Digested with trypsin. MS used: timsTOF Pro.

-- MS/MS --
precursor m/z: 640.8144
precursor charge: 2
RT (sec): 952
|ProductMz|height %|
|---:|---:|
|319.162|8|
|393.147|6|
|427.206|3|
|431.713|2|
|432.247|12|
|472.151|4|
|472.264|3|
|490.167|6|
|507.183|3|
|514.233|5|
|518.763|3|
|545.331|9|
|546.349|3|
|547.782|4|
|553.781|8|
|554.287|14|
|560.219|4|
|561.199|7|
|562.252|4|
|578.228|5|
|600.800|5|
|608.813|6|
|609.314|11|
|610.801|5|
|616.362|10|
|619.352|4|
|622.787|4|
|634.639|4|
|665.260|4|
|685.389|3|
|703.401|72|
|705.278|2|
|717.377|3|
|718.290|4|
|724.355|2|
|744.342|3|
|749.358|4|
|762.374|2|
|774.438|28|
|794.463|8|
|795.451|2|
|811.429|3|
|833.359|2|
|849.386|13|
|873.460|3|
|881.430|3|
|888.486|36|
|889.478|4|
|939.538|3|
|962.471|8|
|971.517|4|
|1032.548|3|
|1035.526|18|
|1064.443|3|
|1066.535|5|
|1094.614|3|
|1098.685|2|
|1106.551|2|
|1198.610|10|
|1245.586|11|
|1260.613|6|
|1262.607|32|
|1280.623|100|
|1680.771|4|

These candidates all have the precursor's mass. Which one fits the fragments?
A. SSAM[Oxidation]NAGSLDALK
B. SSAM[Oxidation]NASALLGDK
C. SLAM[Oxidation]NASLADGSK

B = SSAM[Oxidation]NASALLGDK. Totals of matched b and y ions: 9 for A, 16 for B and 1 for C.

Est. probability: 99%
Peaks accounted for:
1280.62 → prec
703.40 → y7
888.49 → y9
774.44 → y8
1035.53 → y10
849.39 → b9
432.25 → y4
616.36 → y6
545.33 → y5
553.78 → y11^2
319.16 → y3
962.47 → b10
561.20 → b6-17
393.15 → b4
608.81 → prec-64^2
490.17 → b5-17
578.23 → b6
971.52 → y10-64
665.26 → b7
718.29 → b8-18
560.22 → b6-18
507.18 → b5
685.39 → y7-18
1106.55 → y11